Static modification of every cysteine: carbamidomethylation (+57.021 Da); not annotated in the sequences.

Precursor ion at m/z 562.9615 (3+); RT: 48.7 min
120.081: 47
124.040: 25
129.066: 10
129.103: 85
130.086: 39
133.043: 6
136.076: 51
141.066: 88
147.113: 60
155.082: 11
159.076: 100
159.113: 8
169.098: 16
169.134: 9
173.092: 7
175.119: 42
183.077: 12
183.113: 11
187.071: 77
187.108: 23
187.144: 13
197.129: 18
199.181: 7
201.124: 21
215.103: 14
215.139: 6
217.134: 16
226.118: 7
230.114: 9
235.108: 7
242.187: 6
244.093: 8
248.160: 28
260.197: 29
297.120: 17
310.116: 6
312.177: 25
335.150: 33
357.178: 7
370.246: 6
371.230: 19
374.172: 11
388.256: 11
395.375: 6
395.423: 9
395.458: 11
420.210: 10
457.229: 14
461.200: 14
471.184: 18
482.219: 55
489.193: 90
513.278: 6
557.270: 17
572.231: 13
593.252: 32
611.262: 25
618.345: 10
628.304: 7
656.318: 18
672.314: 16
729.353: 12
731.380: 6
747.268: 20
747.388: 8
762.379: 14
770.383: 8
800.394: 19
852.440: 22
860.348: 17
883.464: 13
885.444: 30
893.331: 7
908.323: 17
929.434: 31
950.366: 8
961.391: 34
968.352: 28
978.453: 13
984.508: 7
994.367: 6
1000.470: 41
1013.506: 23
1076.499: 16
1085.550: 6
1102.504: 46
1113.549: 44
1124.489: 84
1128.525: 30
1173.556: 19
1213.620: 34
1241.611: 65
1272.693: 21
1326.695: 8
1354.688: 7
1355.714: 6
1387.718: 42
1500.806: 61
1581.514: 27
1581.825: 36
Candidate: GELDQLRQETEQLK (prob. 0.99)
Elemental formula: C70H119N21O27; Precursor error: +2.5 ppm; Explained intensity: 25%; Bonds covered: 8 of 13; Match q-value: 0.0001; Organism: Schistosoma mansoni; Neutral mass: 1685.863 Da
Labelled peaks: 129.103 [y1-H2O], 130.086 [y1-NH3], 147.113 [y1], 159.076 [a2], 187.071 [b2], 242.187 [y2-H2O], 260.197 [y2], 357.178 [int LDQ], 370.246 [y3-H2O], 371.230 [y3-NH3], 388.256 [y3], 513.278 [int DQLR], 618.345 [y5], 747.388 [y6], 1272.693 [y10], 1387.718 [y11], 1500.806 [y12]
Probably co-isolated: VDTGALDKYNPFEATAHGDTK (4+), giving 215.103 [b2], 248.160 [y2], 420.210 [y4], 557.270 [y5], 628.304 [y6], 729.353 [y7], 800.394 [y8], 929.434 [y9], 1076.499 [y10], 1173.556 [y11]

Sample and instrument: The analysed material came from Schistosoma mansoni. The sample: material: esophageal fragment; time: adult, 45 days after mouse infection. The digesting enzyme was trypsin.